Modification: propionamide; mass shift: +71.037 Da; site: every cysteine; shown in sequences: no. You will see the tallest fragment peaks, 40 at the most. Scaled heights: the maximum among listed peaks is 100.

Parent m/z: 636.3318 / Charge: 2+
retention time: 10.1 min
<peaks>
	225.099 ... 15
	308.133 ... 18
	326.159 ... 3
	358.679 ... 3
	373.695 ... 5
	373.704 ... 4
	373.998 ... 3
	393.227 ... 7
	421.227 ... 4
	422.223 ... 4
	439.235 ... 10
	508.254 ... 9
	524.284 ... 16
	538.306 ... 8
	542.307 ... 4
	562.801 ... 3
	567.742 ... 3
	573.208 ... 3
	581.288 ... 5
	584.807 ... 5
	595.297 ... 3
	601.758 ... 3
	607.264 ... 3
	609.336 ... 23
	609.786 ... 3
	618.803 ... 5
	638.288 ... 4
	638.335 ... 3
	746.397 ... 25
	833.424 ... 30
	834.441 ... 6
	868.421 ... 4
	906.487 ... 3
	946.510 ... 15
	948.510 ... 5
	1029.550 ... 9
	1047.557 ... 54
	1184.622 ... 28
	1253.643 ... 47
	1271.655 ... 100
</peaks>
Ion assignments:
m/z 538.306: y4+
m/z 609.336: y5+ +A
m/z 746.397: y6+ +H
m/z 373.704: y6++
m/z 833.424: y7+ +S
m/z 946.510: y8+ +L
m/z 1047.557: y9+ +T
m/z 524.284: y9++
m/z 1184.622: y10+ +H
m/z 225.099: b2+ +SH
m/z 439.235: b4+ +TL
m/z 1029.550: y9-H2O+
m/z 308.133: b3-H2O+
m/z 421.227: b4-H2O+
m/z 508.254: b5-H2O+
m/z 358.679: b7-H2O++
m/z 1271.655: parent+
Candidates, best first: {"SHTLSHASYLR": "99%"}
Chemical formula: C55H86N18O17
Cleavages seen: 7 of 10
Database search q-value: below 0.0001
Protein: Ankyrin-2 (ANK2, Q01484)
Species: Homo sapiens
Neutral mass: 1270.649 Da
Order not fixed by the main ion series: S8-R11

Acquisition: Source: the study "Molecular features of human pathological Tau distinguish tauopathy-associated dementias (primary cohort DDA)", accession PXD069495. organism=Homo sapiens. Sample details: material: cerebral cortex; clinical group: Alzheimer disease; extract: sarkosyl-insoluble fraction. Proteolytic enzyme: trypsin. Instrument of acquisition: timsTOF Pro.